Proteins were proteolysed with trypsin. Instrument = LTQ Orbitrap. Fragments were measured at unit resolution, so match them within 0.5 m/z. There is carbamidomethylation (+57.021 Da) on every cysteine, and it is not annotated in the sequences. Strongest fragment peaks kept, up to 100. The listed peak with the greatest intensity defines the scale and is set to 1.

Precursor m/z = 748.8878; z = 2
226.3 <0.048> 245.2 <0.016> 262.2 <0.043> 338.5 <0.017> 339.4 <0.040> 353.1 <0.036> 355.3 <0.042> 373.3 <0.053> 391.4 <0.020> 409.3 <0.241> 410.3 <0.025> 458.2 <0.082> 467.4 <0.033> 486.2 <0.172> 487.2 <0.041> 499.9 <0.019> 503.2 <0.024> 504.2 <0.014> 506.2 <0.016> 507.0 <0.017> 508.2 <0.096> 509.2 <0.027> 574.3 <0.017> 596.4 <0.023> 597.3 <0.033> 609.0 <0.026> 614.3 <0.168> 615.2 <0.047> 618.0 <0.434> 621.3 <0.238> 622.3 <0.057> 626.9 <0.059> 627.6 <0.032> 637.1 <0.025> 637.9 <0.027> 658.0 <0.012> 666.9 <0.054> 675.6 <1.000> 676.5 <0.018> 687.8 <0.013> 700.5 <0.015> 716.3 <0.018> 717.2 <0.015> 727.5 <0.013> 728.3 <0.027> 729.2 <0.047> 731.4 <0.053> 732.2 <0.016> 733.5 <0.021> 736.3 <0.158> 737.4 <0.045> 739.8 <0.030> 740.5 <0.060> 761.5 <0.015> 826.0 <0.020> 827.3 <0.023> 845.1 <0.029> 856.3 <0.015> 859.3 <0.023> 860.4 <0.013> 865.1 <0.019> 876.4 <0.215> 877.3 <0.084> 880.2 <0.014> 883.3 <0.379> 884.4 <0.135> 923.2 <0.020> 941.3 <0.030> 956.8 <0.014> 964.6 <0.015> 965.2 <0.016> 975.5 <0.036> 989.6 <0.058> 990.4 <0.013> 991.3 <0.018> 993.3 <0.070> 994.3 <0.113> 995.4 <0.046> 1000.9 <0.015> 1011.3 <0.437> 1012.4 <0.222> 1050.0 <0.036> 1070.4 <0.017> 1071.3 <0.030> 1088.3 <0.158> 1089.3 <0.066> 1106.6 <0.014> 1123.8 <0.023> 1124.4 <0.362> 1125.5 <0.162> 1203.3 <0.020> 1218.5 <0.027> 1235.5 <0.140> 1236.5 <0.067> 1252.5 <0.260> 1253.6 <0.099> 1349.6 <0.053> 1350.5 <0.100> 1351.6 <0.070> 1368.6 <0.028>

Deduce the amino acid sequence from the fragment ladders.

The precursor's neutral mass is 1495.761 Da, given m/z 748.8878 and charge 2+.

From the C-terminus, the y series, with water plus one proton (19.018) as its origin:
y 409.3: +390.3 = an unread stretch
y 508.2: +98.9 = V
y 621.3: +113.1 = L/I
y 736.3: +115.0 = D
y 883.3: +147.0 = F
y 1011.3: +128.0 = K/Q
y 1124.4: +113.1 = L/I
y 1252.5: +128.1 = K/Q
y 1349.6: +97.1 = P
Last y ion to whole peptide (MH+): 147.2 = F

For the b series, read from the N-terminus and start from a proton (1.007):
b 486.2: +485.2 = an unread stretch
b 614.3: +128.1 = K/Q
b 876.4: +262.1 = a gap (could be D + F, or D + M(+15.99), or M + M, or V + Y, in either order)
b 989.6: +113.2 = L/I
b 1088.3: +98.7 = V
b 1235.5: +147.2 = F
b 1350.5: +115.0 = D
Spacing between the final b ion and MH+ minus water: 128.3 = K/Q

Answer: the peptide is FPQIQFDLVFDK, with calculated mass 1495.771 Da. The steps do not tell L from I or K from Q, so the letters chosen there are not shown by the ladders.

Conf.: high, 99%
Peak labels: y11 2+ (675.6), y8 (1011.3), y10-H2O 2+ (618.0), y7 (883.3), y9 (1124.4), y10 (1252.5), y3 (409.3), y5 (621.3), y8 isotope (1012.4), b7 (876.4), b4 (486.2), b5 (614.3), y9 isotope (1125.5), b9 (1088.3), y6 (736.3), b10 (1235.5), y7 isotope (884.4), y8-NH3 (994.3), b11 (1350.5), y10 isotope (1253.6), y4 (508.2), b7 isotope (877.3), a4 (458.2), y8-H2O (993.3), b11 isotope (1351.6), b10 isotope (1236.5), b9 isotope (1089.3), y10 2+ (626.9), b8 (989.6), y5 isotope (622.3), y11 (1349.6), b5 isotope (615.2), y8-NH3 isotope (995.4), y6 isotope (737.4), b4 isotope (487.2), b5-NH3 (597.3), p-H2O 2+ (739.8), y4 isotope (509.2), b10-NH3 (1218.5), y3 isotope (410.3), b7-NH3 (859.3), b5-H2O (596.4), b7-NH3 isotope (860.4), b8 isotope (990.4)